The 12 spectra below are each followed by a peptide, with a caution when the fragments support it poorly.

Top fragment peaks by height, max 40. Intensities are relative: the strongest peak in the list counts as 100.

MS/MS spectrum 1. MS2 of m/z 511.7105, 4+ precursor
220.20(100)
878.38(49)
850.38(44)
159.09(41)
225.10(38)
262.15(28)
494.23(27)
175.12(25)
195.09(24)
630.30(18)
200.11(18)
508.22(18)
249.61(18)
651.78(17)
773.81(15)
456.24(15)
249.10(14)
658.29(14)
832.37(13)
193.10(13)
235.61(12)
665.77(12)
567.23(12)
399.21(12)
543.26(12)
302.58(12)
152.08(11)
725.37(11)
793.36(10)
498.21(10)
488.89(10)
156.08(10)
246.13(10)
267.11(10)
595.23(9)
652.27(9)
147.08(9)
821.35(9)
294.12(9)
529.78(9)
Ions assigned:
159.09 → imm. W
175.12 → y(1)
195.09 → int HG
200.11 → y(3)++
225.10 → b(2)
249.10 → int EH-H2O
249.61 → b(4)++
262.15 → y(2)
267.11 → int EH
294.12 → b(3)-H2O
399.21 → y(3)
456.24 → y(4)
494.23 → y(9)++
498.21 → b(4)
543.26 → y(5)
595.23 → b(5)-H2O
630.30 → y(6)
651.78 → y(12)++
773.81 → y(14)++
793.36 → y(7)
832.37 → y(8)-H2O
850.38 → y(8)
Potential peptides: {"HSSWS(+27.99)EGEEHGYSSGHSR": "55%", "HSSWSEGEEHGYS(+27.99)SGHSR": "30%"}

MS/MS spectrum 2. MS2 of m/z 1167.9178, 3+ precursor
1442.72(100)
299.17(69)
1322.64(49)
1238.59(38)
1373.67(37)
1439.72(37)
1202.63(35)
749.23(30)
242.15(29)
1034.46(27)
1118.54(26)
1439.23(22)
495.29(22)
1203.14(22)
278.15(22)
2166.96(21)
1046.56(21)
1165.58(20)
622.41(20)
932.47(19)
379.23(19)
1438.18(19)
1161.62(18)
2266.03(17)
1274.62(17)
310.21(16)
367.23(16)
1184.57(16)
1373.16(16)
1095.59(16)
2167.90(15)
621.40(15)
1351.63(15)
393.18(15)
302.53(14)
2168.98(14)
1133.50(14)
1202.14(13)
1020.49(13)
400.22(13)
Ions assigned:
242.15 → int LQ
278.15 → y(2)
299.17 → b(3)
310.21 → int PIV
379.23 → int PAPI
393.18 → y(3)
495.29 → b(5)-H2O
1118.54 → y(10)
1238.59 → y(22)++
1274.62 → y(11)
1322.64 → y(24)++
1373.16 → y(25)++
1373.67 → y(25)++ isotope
1442.72 → y(13)
2166.96 → y(19)
2266.03 → y(20)
Potential peptides: {"GLQITLETPAPIVSC(+57.02)YQADPARPGQC(+57.02)LAVDMK via the M+2 peak": "90%"}

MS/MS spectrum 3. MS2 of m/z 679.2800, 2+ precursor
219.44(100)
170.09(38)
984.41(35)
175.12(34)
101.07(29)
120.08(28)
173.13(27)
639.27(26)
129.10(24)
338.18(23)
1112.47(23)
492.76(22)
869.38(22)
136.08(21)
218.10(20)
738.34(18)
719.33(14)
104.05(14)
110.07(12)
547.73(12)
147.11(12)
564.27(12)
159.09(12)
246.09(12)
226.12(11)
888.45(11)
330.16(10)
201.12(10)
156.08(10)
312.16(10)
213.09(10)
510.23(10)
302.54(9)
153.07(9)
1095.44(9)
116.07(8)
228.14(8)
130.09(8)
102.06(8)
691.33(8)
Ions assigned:
101.07 → imm. Q
102.06 → imm. E
104.05 → imm. M
136.08 → imm. Y
175.12 → y(1)
218.10 → a(2)
246.09 → b(2)
338.18 → y(2)
510.23 → y(3)
547.73 → y(8)-H2O++
639.27 → y(4)
738.34 → y(5)
869.38 → y(6)
984.41 → y(7)
1095.44 → y(8)-NH3
1112.47 → y(8)
Potential peptides: {"NMQDMVED(+57.02)YR": "70%"}

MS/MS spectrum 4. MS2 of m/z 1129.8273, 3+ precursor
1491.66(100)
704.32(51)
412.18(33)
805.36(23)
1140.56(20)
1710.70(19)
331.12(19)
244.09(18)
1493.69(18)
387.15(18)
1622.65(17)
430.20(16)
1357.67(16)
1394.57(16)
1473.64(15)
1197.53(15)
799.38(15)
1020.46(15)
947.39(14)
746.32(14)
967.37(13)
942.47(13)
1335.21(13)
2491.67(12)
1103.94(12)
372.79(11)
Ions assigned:
244.09 → b(2)
331.12 → b(3)
387.15 → int PSSD
412.18 → b(4)-H2O
430.20 → b(4)
704.32 → y(6)
746.32 → y(14)++
805.36 → y(7)
947.39 → b(9)
1020.46 → y(9)
1473.64 → y(14)-H2O
1491.66 → y(14)
Potential peptides: {"QDSVPSSDMPTSTETLSMPSSAESQTPESTDR via the M+2 peak": "90%"}

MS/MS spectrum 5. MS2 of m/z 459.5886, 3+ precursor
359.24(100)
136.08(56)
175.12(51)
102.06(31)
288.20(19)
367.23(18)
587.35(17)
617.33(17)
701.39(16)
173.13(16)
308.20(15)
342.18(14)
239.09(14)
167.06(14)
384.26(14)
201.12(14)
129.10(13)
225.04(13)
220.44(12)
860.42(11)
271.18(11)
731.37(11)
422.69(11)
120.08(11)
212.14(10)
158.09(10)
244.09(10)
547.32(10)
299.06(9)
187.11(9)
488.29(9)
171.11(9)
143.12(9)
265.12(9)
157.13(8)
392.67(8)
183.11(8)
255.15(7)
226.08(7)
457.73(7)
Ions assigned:
102.06 → imm. E
158.09 → y(1)-NH3
175.12 → y(1)
271.18 → y(2)-NH3
288.20 → y(2)
359.24 → y(3)
488.29 → y(4)
617.33 → y(5)
Potential peptides: {"TEMKLREEAIR via the M+1 peak": "85%", "SLSSLDTALAELR via the M+1 peak": "5%"}

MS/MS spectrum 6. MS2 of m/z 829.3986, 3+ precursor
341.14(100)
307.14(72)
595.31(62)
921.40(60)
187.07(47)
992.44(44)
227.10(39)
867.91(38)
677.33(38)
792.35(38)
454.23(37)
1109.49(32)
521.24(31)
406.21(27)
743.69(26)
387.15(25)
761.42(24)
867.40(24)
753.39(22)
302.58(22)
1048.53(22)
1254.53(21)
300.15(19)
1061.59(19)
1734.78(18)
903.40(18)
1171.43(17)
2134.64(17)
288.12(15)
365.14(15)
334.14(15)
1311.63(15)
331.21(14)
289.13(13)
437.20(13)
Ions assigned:
187.07 → b(2)
227.10 → int PE
288.12 → int TAD
289.13 → y(2)-H2O
300.15 → b(3)
307.14 → y(2)
334.14 → int ADF
341.14 → int PEN
387.15 → int DK(+27.99)D
406.21 → y(3)
454.23 → int IPEN
521.24 → y(4)
595.31 → int PPLTAD
677.33 → y(5)
753.39 → b(7)
792.35 → y(6)
867.40 → y(15)++
903.40 → y(7)-H2O
921.40 → y(7)
992.44 → y(8)
1254.53 → y(10)
Potential peptides: {"DAIPENLPPLTADFAEDK(+27.99)DVC(+57.02)K": "90%"}

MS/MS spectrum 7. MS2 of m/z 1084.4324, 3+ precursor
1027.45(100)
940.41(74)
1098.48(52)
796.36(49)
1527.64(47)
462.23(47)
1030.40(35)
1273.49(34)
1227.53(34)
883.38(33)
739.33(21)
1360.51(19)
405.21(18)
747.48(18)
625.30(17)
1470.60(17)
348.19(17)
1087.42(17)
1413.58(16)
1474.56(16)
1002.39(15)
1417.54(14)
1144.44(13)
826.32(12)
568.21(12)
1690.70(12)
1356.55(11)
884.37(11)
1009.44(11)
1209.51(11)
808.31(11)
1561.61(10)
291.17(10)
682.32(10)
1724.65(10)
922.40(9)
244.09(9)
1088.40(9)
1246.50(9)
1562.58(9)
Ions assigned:
244.09 → int GGE
291.17 → y(3)
348.19 → y(4)
405.21 → y(5)
462.23 → y(6)
568.21 → b(7)
625.30 → y(7)
682.32 → y(8)
739.33 → y(9)
796.36 → y(10)
808.31 → b(11)-H2O
826.32 → b(11)
883.38 → y(11)
922.40 → y(12)-H2O
940.41 → y(12)
1009.44 → y(13)-H2O
1027.45 → y(13)
1030.40 → b(13)
1087.42 → b(14)
1098.48 → y(14)
1144.44 → b(15)
1209.51 → y(15)-H2O
1227.53 → y(15)
1273.49 → b(16)
1356.55 → y(16)
1360.51 → b(17)
1413.58 → y(17)
1417.54 → b(18)
1470.60 → y(18)
1474.56 → b(19)
1527.64 → y(19)
1561.61 → b(20)
1690.70 → y(20)
1724.65 → b(21)
Potential peptides: {"GGS(+27.99)GGSHGGGSGFGGESGGSYGGGEEASGSGGGYGGGSGK": "35%", "GGSGGS(+27.99)HGGGSGFGGESGGSYGGGEEASGSGGGYGGGSGK": "35%", "(+27.99)-GGSGGSHGGGSGFGGESGGSYGGGEEASGSGGGYGGGSGK": "10%"}

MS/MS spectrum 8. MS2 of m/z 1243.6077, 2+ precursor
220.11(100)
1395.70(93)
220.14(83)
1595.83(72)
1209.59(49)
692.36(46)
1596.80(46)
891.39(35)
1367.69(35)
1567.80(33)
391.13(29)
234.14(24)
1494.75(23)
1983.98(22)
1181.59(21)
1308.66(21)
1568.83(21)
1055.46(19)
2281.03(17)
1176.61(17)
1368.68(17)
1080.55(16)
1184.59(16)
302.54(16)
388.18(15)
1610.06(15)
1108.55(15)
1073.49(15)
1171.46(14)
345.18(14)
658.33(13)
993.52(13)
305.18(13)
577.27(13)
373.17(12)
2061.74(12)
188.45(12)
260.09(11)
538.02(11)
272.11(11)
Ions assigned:
234.14 → y(2)
260.09 → int SGD
305.18 → y(3)
373.17 → int SGDL
388.18 → int SSNV
391.13 → b(4)
692.36 → y(7)
891.39 → b(9)
993.52 → y(10)
1073.49 → b(11)-H2O
1108.55 → y(11)
1209.59 → y(12)
1308.66 → y(13)
1395.70 → y(14)
1494.75 → y(15)
1595.83 → y(16)
Potential peptides: {"MSGDLSSNVTVSVTS(+27.99)STISSNVASK": "25%", "MSGDLSSNVTVSVT(+27.99)SSTISSNVASK": "15%"}

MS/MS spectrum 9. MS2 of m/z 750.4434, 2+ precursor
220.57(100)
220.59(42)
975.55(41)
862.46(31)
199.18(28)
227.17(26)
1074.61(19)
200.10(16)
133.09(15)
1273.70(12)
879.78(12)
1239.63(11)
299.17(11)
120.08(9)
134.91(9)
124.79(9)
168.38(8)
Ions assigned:
199.18 → a(2)
227.17 → b(2)
299.17 → int AQV
862.46 → y(8)
975.55 → y(9)
1074.61 → y(10)
1273.70 → y(12)
Potential peptides: {"LIAQVIS(+27.99)SLTASLR": "10%", "LIAQVISS(+27.99)LTASLR": "10%", "LIAQVISSLTAS(+27.99)LR": "10%", "LIAQVISSLT(+27.99)ASLR": "10%"}

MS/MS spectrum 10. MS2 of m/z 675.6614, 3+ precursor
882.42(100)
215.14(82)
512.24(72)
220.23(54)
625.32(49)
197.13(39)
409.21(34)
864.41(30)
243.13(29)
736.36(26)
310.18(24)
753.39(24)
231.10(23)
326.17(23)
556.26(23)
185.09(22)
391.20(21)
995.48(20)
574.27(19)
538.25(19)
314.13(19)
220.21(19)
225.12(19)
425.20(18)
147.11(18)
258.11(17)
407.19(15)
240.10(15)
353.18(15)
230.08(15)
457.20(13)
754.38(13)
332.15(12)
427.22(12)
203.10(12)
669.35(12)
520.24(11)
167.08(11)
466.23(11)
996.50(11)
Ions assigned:
147.11 → y(1)
185.09 → int TT-H2O
203.10 → int TT
215.14 → a(2)
225.12 → b(2)-H2O
230.08 → int DN
231.10 → int TE
240.10 → int EQ-H2O
243.13 → b(2)
258.11 → int EQ
310.18 → y(2)
314.13 → int TTE-H2O
326.17 → b(3)-H2O
332.15 → int TTE
407.19 → y(3)-H2O
425.20 → y(3)
427.22 → b(4)-H2O
457.20 → int IDNN
512.24 → y(4)
556.26 → b(5)-H2O
574.27 → b(5)
625.32 → y(5)
669.35 → b(6)-H2O
736.36 → y(6)-NH3
864.41 → y(7)-H2O
882.42 → y(7)
Potential peptides: {"ELTTEIDNNIEQISS(+27.99)YK": "85%"}

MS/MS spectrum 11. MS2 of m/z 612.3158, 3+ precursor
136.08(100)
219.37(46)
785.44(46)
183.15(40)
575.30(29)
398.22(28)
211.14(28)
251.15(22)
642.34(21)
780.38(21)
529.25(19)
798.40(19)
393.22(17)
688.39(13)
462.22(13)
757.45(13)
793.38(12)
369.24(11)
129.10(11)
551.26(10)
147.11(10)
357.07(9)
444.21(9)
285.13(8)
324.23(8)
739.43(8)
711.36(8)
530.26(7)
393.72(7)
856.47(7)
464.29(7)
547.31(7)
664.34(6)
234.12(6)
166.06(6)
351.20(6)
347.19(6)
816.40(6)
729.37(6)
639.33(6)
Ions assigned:
129.10 → y(1)-H2O
136.08 → imm. Y
147.11 → y(1)
183.15 → int PI-CO
211.14 → int PI
251.15 → b(2)
285.13 → int HF
324.23 → int PII
347.19 → y(3)
393.22 → y(7)++
398.22 → b(3)
444.21 → y(4)-H2O
462.22 → y(4)
529.25 → b(4)
575.30 → y(5)
642.34 → b(5)
688.39 → y(6)
711.36 → b(6)-H2O
729.37 → b(6)
780.38 → b(14)++
785.44 → y(7)
798.40 → b(7)-H2O
816.40 → b(7)
856.47 → y(8)
Potential peptides: {"IHFMLSSYAPIIS(+27.99)AEK": "90%"}

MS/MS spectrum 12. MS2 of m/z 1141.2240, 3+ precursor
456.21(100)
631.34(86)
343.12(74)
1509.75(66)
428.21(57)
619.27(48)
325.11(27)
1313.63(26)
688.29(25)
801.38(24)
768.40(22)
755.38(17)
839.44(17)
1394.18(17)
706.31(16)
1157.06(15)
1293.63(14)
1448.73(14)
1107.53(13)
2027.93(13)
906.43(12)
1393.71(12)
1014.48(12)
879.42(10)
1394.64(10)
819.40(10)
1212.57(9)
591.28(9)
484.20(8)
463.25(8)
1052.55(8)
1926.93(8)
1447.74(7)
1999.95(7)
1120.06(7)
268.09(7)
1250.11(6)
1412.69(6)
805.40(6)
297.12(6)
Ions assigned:
343.12 → b(4)-NH3
456.21 → b(5)-NH3
463.25 → y(4)
619.27 → b(6)-NH3
631.34 → y(6)
706.31 → b(7)-NH3
755.38 → y(14)++
768.40 → y(7)
819.40 → y(15)++
839.44 → y(8)
906.43 → y(17)++
1014.48 → y(19)++
1052.55 → y(10)
1107.53 → y(21)++
1157.06 → y(22)++
1212.57 → y(11)
1250.11 → y(24)++
1293.63 → y(25)++
1313.63 → y(12)
1393.71 → y(27)++
1412.69 → y(13)
1509.75 → y(14)
1926.93 → y(18)
2027.93 → y(19)
Potential peptides: {"QSSGLYSLSSVVSVTS(+27.99)SSQPVTC(+57.02)NVAHPATNTK": "30%", "QSSGLYSLSSVVSVTSS(+27.99)SQPVTC(+57.02)NVAHPATNTK": "20%", "QSSGLYSLSSVVSVTSSS(+27.99)QPVTC(+57.02)NVAHPATNTK": "20%", "QSSGLYSLSSVVSVT(+27.99)SSSQPVTC(+57.02)NVAHPATNTK": "15%"}

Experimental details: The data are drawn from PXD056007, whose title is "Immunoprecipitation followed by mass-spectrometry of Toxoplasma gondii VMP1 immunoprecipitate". The sample comes from Toxoplasma gondii RH. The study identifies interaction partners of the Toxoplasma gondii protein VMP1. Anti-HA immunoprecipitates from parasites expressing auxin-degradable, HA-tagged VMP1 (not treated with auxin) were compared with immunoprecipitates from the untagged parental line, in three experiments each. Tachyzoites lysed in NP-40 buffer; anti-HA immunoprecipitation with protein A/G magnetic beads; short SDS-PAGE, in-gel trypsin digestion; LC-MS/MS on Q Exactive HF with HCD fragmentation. The digest was prepared with trypsin. The peptide ions were fragmented by HCD; the mass spectrometer was Q Exactive HF.